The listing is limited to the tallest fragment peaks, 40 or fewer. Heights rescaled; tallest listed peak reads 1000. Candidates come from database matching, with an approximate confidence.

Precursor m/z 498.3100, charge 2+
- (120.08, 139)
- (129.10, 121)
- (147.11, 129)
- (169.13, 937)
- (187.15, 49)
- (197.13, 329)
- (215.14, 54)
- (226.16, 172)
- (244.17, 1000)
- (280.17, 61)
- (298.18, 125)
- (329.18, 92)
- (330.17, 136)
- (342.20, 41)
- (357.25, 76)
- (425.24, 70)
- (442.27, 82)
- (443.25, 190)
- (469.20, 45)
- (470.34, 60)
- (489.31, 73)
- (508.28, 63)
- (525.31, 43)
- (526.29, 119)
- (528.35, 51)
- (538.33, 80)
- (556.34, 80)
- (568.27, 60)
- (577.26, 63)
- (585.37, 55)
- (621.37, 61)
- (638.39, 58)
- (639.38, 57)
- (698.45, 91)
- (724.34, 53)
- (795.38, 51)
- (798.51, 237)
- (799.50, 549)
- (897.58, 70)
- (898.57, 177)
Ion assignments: 147.11 -> y1 +K; 244.17 -> y2 +P; 357.25 -> y3 +L; 470.34 -> y4 +L; 585.37 -> y5 +N[+0.9840]; 698.45 -> y6 +L; 799.50 -> y7 +T; 898.57 -> y8 +V; 197.13 -> b2 +PV; 298.18 -> b3 +T; 526.29 -> b5 +LN[+0.9840]; 639.38 -> b6 +L; 129.10 -> y1-H2O; 226.16 -> y2-H2O; 280.17 -> b3-H2O; 508.28 -> b5-H2O; 621.37 -> b6-H2O; 169.13 -> a2; 489.31 -> p-H2O^2+; 187.15 -> int TL-CO; 215.14 -> int TL; 330.17 -> int TLN[+0.9840]; 342.20 -> int LN[+0.9840]L; 443.25 -> int TLN[+0.9840]L
Ranked matches: {"PVTLN[+0.9840]LLPK": "secure"}
Elemental formula: C47H82N10O13
Monoisotopic mass: 994.6063 Da
Precursor error: -0.8 ppm
Bonds covered: 8 of 8
Residues whose order the peaks leave open: none

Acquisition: Organism(s): Homo sapiens. Note that fragmentation was by HCD.